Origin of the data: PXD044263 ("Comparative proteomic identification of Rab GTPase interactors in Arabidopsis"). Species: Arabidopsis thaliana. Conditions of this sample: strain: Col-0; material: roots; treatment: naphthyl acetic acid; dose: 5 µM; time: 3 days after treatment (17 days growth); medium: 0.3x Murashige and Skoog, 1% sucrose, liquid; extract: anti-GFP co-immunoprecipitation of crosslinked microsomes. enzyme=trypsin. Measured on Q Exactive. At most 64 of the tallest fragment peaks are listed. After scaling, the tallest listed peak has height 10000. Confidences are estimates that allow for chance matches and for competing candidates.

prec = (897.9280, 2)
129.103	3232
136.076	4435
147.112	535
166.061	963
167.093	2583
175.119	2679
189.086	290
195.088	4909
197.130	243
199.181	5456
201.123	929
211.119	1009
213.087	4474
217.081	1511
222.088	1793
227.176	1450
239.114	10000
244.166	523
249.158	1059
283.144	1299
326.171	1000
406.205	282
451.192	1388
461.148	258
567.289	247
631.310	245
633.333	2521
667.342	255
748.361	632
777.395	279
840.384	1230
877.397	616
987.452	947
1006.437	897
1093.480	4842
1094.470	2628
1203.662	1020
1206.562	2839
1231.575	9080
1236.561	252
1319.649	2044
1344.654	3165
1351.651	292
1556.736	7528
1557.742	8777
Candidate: THPDIPFFSGESSFAR (fairly confident)
Mods: none | Monoisotopic mass: 1793.8373 Da | Error: +2.3 ppm | Observed mass: 1793.841 Da
Marked peaks:
239.114	b2
1231.575	y11
1557.742	y14 M+1
1556.736	y14
1344.654	y12
175.119	y1
451.192	b4
840.384	y8
211.119	a2
326.171	internal PDI
987.452	y9
567.289	y5